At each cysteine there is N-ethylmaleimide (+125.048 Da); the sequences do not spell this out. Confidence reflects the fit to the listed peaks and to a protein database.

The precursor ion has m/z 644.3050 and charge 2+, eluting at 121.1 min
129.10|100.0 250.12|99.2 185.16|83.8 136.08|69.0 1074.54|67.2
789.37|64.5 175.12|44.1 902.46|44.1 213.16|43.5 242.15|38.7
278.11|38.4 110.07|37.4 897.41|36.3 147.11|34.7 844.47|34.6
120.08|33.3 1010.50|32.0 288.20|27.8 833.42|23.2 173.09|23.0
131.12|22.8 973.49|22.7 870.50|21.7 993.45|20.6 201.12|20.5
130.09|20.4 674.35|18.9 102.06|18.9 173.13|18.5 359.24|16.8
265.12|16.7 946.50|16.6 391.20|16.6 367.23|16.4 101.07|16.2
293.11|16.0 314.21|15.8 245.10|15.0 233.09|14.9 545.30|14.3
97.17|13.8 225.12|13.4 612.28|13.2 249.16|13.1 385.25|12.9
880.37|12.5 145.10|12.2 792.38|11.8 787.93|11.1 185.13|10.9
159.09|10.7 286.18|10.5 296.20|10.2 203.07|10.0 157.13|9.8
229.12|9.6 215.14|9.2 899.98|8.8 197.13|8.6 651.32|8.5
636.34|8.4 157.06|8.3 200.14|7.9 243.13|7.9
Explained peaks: 147.11 (y1), 636.34 (y5), 897.41 (y7), 1010.50 (y8), 278.11 (b2), 391.20 (b3), 129.10 (y1-H2O), 130.09 (y1-NH3), 833.42 (y7-CH4SO), 946.50 (y8-CH4SO), 250.12 (a2), 120.08 (imm. F), 136.08 (imm. Y)
Proposed peptides:
* NYINM[Oxidation]NDFLK - 90%
Theoretical neutral mass: 1286.5965 Da; Matched intensity: 33%; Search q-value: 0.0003; From protein: Rab11 interacting protein, isoform D (Rip11, X2JL40); Residues: 817-826
Further peaks fit a co-eluting peptide: LVTAIDEADLAR, charge 2, m/z 643.85; its peaks: 175.12 (y1), 213.16 (b2), 314.21 (b3), 359.24 (y3), 385.25 (b4), 545.30 (y5), 674.35 (y6), 789.37 (y7), 902.46 (y8), 973.49 (y9), 1074.54 (y10)

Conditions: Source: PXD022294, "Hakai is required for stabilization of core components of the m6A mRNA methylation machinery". The sample was obtained from Drosophila melanogaster. Sample details: strain: S2R+; material: cells; genotype: control knockdown (lacZ dsRNA). The digest was prepared with trypsin. Precursors were fragmented using HCD; instrument: Q Exactive Plus.